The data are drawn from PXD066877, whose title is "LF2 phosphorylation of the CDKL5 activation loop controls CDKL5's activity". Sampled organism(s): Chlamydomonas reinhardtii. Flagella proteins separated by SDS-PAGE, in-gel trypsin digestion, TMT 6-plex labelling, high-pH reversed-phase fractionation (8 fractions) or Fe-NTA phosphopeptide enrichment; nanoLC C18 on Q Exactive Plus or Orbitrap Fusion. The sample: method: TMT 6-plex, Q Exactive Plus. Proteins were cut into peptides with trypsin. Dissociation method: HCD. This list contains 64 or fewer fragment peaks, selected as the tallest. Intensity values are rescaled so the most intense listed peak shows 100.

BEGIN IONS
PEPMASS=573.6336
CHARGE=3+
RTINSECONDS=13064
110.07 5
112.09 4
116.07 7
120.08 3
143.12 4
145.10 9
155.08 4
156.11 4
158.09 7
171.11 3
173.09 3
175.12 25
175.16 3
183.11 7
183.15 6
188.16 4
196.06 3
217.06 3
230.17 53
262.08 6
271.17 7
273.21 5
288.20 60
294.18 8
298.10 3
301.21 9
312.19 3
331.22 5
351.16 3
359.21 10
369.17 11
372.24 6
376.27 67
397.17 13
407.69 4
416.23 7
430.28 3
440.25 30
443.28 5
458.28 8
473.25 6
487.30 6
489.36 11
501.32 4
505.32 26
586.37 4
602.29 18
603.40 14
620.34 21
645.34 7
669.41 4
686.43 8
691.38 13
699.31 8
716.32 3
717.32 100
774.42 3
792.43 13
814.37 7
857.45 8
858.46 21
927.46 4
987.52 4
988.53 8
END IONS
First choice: (tmt)-GEGEDPLTADEK(tmt)
ID confidence: high
Other possibilities: none found
Modified residues: a TMT 6/10/11-plex tag on the N-terminus and a TMT 6/10/11-plex tag on K12 | Chemical formula: C67[13C]8H121N15[15N]2O28 | Monoisotopic mass: 1717.8776 Da | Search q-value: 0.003 | Protein: Uncharacterized protein (CHLRE_09g392282v5, A0A2K3DE97) | Protein positions: 1987-1998 | Precursor neutral mass: 1717.879 Da
Ion assignments:
b5+ 717.32
y1+ 376.27
tag ion 230.17
y2+ 505.32
y3+ 620.34
b4+ 602.29
y4+ 691.38
y5+ 792.43
internal PLT-H2O 294.18
b5-H2O+ 699.31
b6+ 814.37
b2+ 416.23
b3+ 473.25
y2-H2O+ 487.30
b7+ 927.46
y5-H2O+ 774.42
internal PLT 312.19